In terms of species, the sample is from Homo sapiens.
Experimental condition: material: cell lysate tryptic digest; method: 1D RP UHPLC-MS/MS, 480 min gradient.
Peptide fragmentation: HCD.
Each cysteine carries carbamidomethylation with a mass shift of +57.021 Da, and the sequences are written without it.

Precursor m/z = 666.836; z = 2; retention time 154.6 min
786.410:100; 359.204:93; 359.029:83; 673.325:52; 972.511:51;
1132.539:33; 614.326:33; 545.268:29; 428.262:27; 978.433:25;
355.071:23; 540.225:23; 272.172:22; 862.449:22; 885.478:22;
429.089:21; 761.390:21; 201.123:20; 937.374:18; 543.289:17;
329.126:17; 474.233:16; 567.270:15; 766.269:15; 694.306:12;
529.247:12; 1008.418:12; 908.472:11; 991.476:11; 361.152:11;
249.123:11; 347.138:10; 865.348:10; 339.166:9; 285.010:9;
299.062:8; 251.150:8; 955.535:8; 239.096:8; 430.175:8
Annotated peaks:
- y3 +PSR, 359.204
- y4 +D, 474.233
- y5 +A, 545.268
- y6 +Q, 673.325
- y7 +L, 786.410
- y8 +V, 885.478
- y9 +S, 972.511
- y10 +C, 1132.539
- b2 +SL, 201.123
- b3 +C, 361.152
- b4-H2O, 430.175
- b5-H2O, 529.247
- int CSV-H2O, 329.126
- int CSV, 347.138
Best candidate: SLCSVLQADPSR (0.99)
PTMs: only the fixed ones
Chemical formula: C54H93N17O20S
Theoretical neutral mass: 1331.6503 Da
Intensity explained: 50%
Bond coverage: 8 of 11
Source protein: WD repeat-containing protein 18 (WDR18, Q9BV38)
Protein positions: 149-160
Organism: Homo sapiens
Observed mass: 1331.657 Da
Order not fixed by the main ion series: S1-L2, P10-R12